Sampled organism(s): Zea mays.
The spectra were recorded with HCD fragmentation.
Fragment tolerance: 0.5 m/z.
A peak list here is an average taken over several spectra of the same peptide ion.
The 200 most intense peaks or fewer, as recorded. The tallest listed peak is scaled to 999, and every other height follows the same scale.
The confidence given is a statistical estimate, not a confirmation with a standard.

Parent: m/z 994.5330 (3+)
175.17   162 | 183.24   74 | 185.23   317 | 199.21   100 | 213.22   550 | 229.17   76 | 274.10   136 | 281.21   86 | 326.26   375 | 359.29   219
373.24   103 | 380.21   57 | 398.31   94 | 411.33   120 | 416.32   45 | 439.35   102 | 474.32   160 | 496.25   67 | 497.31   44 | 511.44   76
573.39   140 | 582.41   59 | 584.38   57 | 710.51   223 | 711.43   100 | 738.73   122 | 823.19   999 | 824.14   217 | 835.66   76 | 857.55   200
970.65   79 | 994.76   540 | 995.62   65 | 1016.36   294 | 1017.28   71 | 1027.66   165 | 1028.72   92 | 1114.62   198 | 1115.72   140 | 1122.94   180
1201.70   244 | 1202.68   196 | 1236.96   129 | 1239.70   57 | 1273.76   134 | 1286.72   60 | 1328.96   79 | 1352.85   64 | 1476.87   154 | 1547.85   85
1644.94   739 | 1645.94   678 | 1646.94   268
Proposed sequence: VLILANNGGVSGEIPAGFASSGLFHVDLAR
Probability correct: 99%
Chemical formula: C134H213N37O40
Monoisotopic mass: 2980.5771 Da
Share of listed intensity explained: 71%
Order not shown by the fragments: V1-L2, G9-V10, S11-I14, G17-A19, F24-H25, L28-A29
Ions assigned: 175.17 y1 | 359.29 y3 | 474.32 y4 | 573.39 y5 | 857.55 y7 | 970.65 y8 | 1027.66 y9 | 1114.62 y10 | 1201.70 y11 | 1476.87 y14 | 1547.85 y15 | 1644.94 y16 | 823.19 y16++ | 1016.36 y20++ | 1122.94 y23++ | 1236.96 y25++ | 1328.96 y27++ | 213.22 b2 | 326.26 b3 | 439.35 b4 | 398.31 b8++ | 229.17 y2-NH3 | 835.66 b9-NH3 | 185.23 a2 | 411.33 a4 | 1028.72 y9 iso1 | 1115.72 y10 iso1 | 1202.68 y11 iso1 | 1645.94 y16 iso1